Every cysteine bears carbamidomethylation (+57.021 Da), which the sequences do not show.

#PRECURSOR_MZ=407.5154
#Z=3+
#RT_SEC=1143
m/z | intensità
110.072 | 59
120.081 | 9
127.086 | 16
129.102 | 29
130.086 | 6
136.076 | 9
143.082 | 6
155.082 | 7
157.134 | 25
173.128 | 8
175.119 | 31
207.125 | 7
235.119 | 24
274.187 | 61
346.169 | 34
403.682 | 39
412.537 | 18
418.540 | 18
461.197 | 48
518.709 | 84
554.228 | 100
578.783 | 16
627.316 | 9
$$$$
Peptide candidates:
- LADDDEACRR [firm]
Elemental formula: C46H77N17O20S
Precursor mass error: -0.6 ppm
Intensity explained: 54%
Bonds covered: 6 of 9
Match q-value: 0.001
Order taken from the database: E6-R9
Peak assignments:
157.134	a2+
175.119	y1+
346.169	y5++
403.682	y6++
461.197	y7++
518.709	y8++
554.228	y9++

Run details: Source species: Toxoplasma gondii RH. Sample conditions: strain: RH Δku80 TATi; material: tachyzoites; treatment: biotin; dose: 150 µM; time: 24 h; medium: ED1 medium in human foreskin fibroblasts; extract: streptavidin pulldown. Proteins were subjected to digestion with trypsin. Instrument | Q Exactive.